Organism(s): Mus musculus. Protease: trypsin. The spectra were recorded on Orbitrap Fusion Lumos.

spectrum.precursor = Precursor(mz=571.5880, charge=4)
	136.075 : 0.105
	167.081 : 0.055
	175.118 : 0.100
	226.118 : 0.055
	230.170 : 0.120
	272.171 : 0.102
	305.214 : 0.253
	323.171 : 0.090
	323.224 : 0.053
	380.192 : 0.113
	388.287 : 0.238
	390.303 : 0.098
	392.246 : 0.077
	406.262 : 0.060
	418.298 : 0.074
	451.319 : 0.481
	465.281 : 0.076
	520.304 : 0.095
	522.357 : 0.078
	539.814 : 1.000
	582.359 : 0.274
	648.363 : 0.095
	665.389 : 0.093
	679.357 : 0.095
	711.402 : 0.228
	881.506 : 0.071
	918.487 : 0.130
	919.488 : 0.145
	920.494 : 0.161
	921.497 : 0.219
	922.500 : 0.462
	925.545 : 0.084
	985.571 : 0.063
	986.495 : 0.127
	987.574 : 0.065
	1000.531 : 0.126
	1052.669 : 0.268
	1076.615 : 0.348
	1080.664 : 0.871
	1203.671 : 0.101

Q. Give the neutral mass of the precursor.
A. 2282.323 Da, found by subtracting 1.00728 from the m/z and multiplying the difference by 4.

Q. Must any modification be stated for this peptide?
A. Yes, it carries a TMTpro tag on the N-terminus, a TMTpro tag on K4 and a TMTpro tag on K12.

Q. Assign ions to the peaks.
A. whole tag = 305.214; internal PPQ = 323.171; internal PPQG = 380.192; b1 = 392.246; y1 = 451.319; b2 = 520.304; y2 = 582.359; b3 = 648.363; y3 = 711.402; y5 = 881.506; a4 = 1052.669; b4 = 1080.664; y8 = 1203.671

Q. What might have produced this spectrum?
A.
1) [TMTpro]-SQQK[TMTpro]PPQGIEMK[TMTpro], high, 99%

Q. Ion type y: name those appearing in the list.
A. y1, y2, y3, y5 and y8.

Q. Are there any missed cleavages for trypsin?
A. The peptide contains none.